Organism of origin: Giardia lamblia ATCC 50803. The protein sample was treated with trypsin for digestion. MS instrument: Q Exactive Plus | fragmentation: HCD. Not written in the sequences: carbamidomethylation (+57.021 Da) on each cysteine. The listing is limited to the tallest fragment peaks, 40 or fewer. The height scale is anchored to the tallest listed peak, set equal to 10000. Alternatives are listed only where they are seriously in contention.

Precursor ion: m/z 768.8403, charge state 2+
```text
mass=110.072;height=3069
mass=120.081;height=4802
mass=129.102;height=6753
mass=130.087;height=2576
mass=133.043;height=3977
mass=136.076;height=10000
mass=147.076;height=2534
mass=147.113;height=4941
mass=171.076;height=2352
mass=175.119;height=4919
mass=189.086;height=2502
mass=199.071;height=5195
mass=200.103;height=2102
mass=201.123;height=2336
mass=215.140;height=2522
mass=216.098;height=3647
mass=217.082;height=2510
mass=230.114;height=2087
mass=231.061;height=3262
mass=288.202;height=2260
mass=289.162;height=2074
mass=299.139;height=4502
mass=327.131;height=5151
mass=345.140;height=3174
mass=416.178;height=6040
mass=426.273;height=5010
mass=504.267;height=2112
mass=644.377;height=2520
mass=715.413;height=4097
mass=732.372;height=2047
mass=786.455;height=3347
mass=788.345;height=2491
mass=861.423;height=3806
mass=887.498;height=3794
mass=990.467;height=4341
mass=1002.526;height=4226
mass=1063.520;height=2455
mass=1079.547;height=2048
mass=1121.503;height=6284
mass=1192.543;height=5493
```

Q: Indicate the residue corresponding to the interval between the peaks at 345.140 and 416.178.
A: The separation is 71.038, consistent with alanine (A) at residue mass 71.037.

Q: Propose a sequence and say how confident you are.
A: DTQAMEEEVEEVK
Conf.: confident

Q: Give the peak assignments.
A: 129.10 is y1-H2O, 130.09 is y1-NH3, 147.11 is y1, 189.09 is a2, 199.07 is b2-H2O, 217.08 is b2, 327.13 is b3-H2O, 345.14 is b3, 416.18 is b4, 504.27 is y4, 732.37 is y6, 861.42 is y7, 990.47 is y8, 1121.50 is y9, 1192.54 is y10

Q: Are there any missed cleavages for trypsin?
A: No site was missed.